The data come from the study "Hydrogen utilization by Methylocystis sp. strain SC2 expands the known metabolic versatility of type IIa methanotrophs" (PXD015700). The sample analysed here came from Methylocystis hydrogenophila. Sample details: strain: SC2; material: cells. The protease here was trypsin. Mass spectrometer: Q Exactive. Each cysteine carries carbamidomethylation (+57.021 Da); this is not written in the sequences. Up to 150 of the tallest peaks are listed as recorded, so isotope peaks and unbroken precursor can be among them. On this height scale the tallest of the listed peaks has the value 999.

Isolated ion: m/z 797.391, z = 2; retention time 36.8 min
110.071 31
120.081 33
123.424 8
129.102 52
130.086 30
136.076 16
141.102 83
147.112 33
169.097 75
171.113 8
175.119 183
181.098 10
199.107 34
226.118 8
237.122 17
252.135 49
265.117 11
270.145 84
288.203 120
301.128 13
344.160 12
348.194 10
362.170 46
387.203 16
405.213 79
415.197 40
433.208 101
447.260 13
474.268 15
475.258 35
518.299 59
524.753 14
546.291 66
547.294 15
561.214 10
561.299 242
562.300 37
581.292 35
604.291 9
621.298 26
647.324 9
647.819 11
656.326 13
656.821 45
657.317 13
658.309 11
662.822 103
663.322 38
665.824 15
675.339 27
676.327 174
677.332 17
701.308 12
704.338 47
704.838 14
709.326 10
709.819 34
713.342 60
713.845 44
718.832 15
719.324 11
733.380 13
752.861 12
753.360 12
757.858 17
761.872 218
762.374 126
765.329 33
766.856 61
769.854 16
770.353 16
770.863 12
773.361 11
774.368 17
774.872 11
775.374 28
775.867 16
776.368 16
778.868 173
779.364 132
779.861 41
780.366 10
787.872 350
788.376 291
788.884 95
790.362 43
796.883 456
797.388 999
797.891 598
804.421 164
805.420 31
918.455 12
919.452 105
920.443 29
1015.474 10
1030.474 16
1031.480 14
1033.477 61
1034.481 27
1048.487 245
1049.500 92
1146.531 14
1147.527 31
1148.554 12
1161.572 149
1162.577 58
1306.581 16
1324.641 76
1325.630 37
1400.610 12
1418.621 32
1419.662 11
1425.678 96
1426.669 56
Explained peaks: imm(Y) 136.076; a2 141.102; b2 169.097; internal PT-28 171.113; y1 175.119; internal PT-18 181.098; internal PT 199.107; internal TY-28 237.122; b3-18 252.135; internal TY 265.117; b3 270.145; y2 288.203; internal PTY-18 344.160; internal PTY 362.170; a4 405.213; b4-18 415.197; b4 433.208; y4 474.268; internal PTYI 475.258; a5 518.299; y9^2 524.753; b5 546.291; b5 M+1 547.294; y5 561.299; y5 M+1 562.300; y10^2 581.292; y6-18 658.309; y11^2 662.822; y11^2 M+1 663.322; b6 675.339; y6 676.327; y6 M+1 677.332; y12-18^2 704.338; y12-18^2 M+1 704.838; y12^2 713.342; y12^2 M+1 713.845; internal PTYIED 719.324; y13-18^2 752.861; y13-17^2 753.360; y13^2 761.872; y13^2 M+1 762.374; b7 790.362; prec^2 797.388; prec^2 M+1 797.891; y7 804.421; y7 M+1 805.420; b8 918.455; y8 919.452; b9-18 1015.474; y9-18 1030.474; y9-18 M+1 1031.480; b9 1033.477; b9 M+1 1034.481; y9 1048.487; y10 1161.572; y10 M+1 1162.577; b12 1306.581; y11 1324.641; b13 1419.662; y12 1425.678; y12 M+1 1426.669
Match: APTYIEDKDSGELR (confidence 0.99)
Theoretical neutral mass: 1592.7682 Da; Bonds covered: 12 of 13; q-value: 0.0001; Protein match: Large ribosomal subunit protein bL32 (rpmF, A0A3G8M0A1); Precursor neutral mass: 1592.767 Da; Order taken from the database: G11-E12